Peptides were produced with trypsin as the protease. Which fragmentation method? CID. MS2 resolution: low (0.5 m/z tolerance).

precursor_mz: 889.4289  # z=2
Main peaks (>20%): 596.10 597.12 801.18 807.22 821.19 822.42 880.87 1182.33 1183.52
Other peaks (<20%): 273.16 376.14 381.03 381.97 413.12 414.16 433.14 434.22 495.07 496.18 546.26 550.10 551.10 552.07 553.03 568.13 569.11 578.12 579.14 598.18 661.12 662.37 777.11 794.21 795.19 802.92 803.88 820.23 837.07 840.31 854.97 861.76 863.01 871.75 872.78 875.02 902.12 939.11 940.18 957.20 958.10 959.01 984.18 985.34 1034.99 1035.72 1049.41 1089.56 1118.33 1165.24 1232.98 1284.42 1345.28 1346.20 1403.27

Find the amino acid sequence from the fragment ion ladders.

For the precursor at m/z 889.4289 in charge state 2+, the neutral mass is 1776.843 Da.

y ions: C-terminus first, starting mass water plus a proton (19.018):
y1 376.14: +357.12 = K(+229.16)
y2 433.14: +57.00 = G
y3 546.26: +113.12 = L/I
y5 821.19: +274.93 = a mass that would fit C(+57.02) + D, or F + Q, or M(+15.99) + Q
y 1182.33: +361.14 = unidentified residues
Whole peptide (MH+) minus the last y ion: 595.52 = unidentified residues

b ions in order from the N-terminus, measured from a proton (1.007):
b 381.03: +380.02 = unidentified residues
b 495.07: +114.04 = N
b 596.10: +101.03 = T
b 794.21: +198.11 = a mass that would fit P + T, or V + V
b 957.20: +162.99 = Y
b 1345.28: +388.08 = unidentified residues
Delta mass, final b ion to full peptide (MH+ minus water): 414.56 = a mass that would fit G + K(+229.16)

That gives [380.02 Da]NT[198.11 Da]Y[274.93 Da]LGK(+229.16); these steps do not settle the rest. Read L as L or I.

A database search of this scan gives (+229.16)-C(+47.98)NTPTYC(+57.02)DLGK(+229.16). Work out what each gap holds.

380.02: (+229.16)-C(+47.98), 380.157 by calculation
198.11: PT, 198.100 by calculation
274.93: C(+57.02)D, 275.058 by calculation
Peptide mass: 1776.843 Da (calculated).

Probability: 90%
Fragment annotation: [(376.14, "y1+"), (381.03, "b1+"), (433.14, "y2+"), (434.22, "y2+ isotope"), (495.07, "b2+"), (496.18, "b2+ isotope"), (546.26, "y3+"), (568.13, "a3+"), (578.12, "b3-H2O+"), (596.10, "b3+"), (597.12, "b3+ isotope"), (777.11, "b5-NH3+"), (794.21, "b5+"), (821.19, "y5+"), (940.18, "b6-NH3+"), (957.20, "b6+"), (1182.33, "y8+"), (1345.28, "b9+")]